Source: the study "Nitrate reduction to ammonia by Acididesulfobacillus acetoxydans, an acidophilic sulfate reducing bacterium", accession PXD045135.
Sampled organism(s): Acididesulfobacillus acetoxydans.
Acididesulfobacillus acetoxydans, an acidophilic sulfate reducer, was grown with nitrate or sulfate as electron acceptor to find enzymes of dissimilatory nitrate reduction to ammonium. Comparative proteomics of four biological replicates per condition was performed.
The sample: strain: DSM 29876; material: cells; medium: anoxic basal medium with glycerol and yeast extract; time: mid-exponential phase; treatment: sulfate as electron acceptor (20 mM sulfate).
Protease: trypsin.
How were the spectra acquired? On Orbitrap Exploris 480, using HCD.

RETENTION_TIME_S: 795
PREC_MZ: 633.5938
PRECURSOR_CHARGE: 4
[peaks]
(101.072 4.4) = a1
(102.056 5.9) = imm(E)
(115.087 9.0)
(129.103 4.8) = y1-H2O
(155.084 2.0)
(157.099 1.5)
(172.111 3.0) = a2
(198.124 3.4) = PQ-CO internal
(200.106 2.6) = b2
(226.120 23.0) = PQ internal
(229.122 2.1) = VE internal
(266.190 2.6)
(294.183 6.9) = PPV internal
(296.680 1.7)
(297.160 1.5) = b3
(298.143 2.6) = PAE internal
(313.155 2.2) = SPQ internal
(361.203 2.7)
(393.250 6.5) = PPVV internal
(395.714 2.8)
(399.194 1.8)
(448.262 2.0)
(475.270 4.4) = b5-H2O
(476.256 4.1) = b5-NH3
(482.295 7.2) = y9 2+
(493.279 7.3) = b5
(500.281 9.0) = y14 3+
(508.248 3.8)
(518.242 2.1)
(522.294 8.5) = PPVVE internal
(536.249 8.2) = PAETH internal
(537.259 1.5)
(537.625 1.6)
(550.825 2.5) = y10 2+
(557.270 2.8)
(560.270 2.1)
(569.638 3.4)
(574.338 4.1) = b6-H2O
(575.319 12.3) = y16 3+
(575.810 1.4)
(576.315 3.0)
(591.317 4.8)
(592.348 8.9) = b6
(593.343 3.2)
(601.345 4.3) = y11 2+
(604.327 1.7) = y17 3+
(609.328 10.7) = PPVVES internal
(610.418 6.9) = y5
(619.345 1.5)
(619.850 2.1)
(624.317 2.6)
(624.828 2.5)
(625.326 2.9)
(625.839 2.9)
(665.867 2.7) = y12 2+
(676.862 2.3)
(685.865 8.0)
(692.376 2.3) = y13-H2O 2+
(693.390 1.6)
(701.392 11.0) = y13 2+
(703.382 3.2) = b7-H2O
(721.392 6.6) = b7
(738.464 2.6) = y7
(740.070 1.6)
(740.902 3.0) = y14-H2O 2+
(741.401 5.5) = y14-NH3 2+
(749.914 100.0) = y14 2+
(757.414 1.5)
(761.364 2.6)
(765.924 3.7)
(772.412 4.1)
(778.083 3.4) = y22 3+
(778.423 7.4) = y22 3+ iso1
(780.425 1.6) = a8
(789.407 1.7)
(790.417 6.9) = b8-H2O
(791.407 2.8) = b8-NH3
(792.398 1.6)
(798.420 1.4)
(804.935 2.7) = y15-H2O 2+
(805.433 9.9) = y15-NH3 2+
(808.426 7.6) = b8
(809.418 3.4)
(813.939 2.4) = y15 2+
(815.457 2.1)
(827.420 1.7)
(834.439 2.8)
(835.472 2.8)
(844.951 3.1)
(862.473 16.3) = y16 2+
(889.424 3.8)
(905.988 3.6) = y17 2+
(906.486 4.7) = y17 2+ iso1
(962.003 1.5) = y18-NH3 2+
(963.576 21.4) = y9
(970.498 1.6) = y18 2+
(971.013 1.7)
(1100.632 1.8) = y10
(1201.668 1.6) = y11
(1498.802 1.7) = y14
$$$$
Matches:
  QAPPVVESPQPAETHPQGAPPLRK (confidence 0.99)
Modified residues: none
Error: +6.7 ppm
Matched intensity: 77%
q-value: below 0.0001
Protein match: ATPase, AAA-type, core (DEACI_2611, A0A8S0X5U7)
Organism: Acididesulfobacillus acetoxydans
Observed mass: 2530.346 Da
Residues the ladder does not order: Q1-A2, P4-V5, P16-Q17, G18-A19, P20-K24